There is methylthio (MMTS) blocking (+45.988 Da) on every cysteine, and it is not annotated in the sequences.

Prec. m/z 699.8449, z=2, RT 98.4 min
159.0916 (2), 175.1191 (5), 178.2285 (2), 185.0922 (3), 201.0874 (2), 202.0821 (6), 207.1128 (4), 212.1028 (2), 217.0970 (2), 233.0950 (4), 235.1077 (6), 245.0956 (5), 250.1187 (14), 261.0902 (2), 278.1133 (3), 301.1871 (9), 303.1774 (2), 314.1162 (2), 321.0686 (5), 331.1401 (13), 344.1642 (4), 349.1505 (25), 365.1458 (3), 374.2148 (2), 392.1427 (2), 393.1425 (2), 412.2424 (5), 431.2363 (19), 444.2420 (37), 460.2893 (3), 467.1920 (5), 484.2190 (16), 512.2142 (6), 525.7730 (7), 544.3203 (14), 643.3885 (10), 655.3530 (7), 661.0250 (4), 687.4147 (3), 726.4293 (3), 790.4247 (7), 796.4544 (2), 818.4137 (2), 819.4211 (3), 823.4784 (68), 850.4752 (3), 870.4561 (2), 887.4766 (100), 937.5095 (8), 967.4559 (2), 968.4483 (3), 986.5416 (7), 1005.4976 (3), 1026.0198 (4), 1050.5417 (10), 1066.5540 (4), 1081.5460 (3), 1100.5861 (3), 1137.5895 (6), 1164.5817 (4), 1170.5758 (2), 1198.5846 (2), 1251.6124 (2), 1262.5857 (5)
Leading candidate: FSNYPM(+15.99)VLGAQR
Probability correct: 0.99
Modifications: oxidation on M6
Elemental formula: C62H95N17O18S
Calculated mass: 1397.6762 Da
Cleavages seen: 11 of 11
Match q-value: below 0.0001
Order not fixed by the main ion series: none
What each peak is: 175.12 is y1; 202.08 is SN internal; 207.11 is a2; 217.10 is b2-18; 235.11 is b2; 245.10 is PM(+15.99) internal; 250.12 is NY-28 internal; 278.11 is NY internal; 303.18 is y2; 331.14 is b3-18; 344.16 is PM(+15.99)V internal; 349.15 is b3; 365.15 is SNY internal; 374.21 is y3; 412.24 is y8-64^2; 431.24 is y4; 444.24 is y8^2; 484.22 is a4; 512.21 is b4; 525.77 is y9^2; 544.32 is y5; 643.39 is y6; 726.43 is y7-64; 790.42 is y7; 823.48 is y8-64; 870.46 is y8-17; 887.48 is y8; 968.45 is b8; 986.54 is y9-64; 1050.54 is y9; 1100.59 is y10-64; 1164.58 is y10; 1251.61 is y11

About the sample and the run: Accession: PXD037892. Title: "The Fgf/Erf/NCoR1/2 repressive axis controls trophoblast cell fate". The analysed material came from Mus musculus. Anti-FLAG M2 co-immunoprecipitation from nuclear extracts of Tbl1x-3xFlag trophoblast stem cells; on-bead trypsin/LysC digestion; nano RSLC coupled to Orbitrap Fusion Lumos or Q Exactive HF. Conditions of this sample: strain: TSGFP trophoblast stem cell line; material: trophoblast stem cells; genotype: Tbl1x-3xFlag overexpression; treatment: PD0325901; dose: 3 µM; extract: anti-FLAG co-immunoprecipitation of nuclear extract, on-bead digest; method: Orbitrap Fusion Lumos. The proteins underwent trypsin digestion. Fragmentation was done with HCD.